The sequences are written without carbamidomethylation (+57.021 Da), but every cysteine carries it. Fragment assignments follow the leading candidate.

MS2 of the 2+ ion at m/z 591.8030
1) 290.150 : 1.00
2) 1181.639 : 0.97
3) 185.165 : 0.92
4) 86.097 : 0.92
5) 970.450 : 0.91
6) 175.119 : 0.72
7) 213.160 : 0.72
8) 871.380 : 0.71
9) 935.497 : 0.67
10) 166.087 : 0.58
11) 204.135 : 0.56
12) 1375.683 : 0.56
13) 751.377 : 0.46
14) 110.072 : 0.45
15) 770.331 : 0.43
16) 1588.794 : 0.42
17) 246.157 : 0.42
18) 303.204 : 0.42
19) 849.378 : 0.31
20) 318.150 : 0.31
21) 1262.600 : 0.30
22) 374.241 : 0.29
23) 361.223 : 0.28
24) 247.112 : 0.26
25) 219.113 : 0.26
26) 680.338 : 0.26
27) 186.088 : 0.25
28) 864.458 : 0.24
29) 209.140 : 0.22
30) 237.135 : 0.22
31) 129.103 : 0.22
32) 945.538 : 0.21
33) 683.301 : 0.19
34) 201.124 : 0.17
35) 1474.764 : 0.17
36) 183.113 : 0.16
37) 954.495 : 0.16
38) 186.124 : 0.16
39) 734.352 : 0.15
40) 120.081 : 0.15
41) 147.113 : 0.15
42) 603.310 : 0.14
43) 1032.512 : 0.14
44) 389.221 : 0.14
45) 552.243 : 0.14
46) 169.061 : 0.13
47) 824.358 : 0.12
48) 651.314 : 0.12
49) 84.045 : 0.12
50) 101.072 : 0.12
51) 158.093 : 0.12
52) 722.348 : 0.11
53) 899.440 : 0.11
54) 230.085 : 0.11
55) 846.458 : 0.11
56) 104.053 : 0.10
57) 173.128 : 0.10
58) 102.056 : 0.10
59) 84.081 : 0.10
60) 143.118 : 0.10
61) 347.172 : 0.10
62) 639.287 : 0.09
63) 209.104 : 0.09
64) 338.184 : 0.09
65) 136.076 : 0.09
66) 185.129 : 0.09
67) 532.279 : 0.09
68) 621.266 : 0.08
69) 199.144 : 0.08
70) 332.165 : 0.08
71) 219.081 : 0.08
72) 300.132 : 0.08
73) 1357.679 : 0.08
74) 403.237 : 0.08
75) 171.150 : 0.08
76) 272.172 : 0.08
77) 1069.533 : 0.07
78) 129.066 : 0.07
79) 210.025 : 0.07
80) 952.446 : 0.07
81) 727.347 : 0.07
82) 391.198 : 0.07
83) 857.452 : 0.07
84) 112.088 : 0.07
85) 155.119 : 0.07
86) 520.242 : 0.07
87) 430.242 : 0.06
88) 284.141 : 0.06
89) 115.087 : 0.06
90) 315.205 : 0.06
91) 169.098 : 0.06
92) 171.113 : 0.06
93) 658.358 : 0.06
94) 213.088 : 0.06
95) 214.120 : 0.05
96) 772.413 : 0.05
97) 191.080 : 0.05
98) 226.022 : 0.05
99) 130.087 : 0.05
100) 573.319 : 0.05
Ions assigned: 175.119 -> y1 +R; 290.150 -> y2 +D; 391.198 -> y3 +T; 520.242 -> y4 +E; 683.301 -> y5 +Y; 770.331 -> y6 +S; 871.380 -> y7 +T; 970.450 -> y8 +V; 213.160 -> b2 +LV; 158.093 -> y1-NH3; 952.446 -> y8-H2O; 185.165 -> a2; 84.045 -> imm. E-H2O; 86.097 -> imm. L/I; 102.056 -> imm. E; 112.088 -> imm. R-NH3; 136.076 -> imm. Y
Likeliest peptide: LVVTSYETDR (99%)
Modified residues: none
Molecular formula: C51H83N13O19
Monoisotopic mass: 1181.5928 Da
Bond coverage: 8 of 9
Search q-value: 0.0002
Protein: RNA polymerase-binding protein RbpA (rbpA1, A0ABY3YSM1)
Protein positions: 11-20
Organism: Streptomyces rimosus
Observed mass: 1181.591 Da
Order not shown by the fragments: L1-V2

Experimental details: The sample material stems from Streptomyces rimosus subsp. rimosus. Experimental condition: material: cells. Proteolytic enzyme: trypsin. The experiment used Q Exactive HF as its mass spectrometer. The software merged each recognised isotope cluster into one peak at charge 1.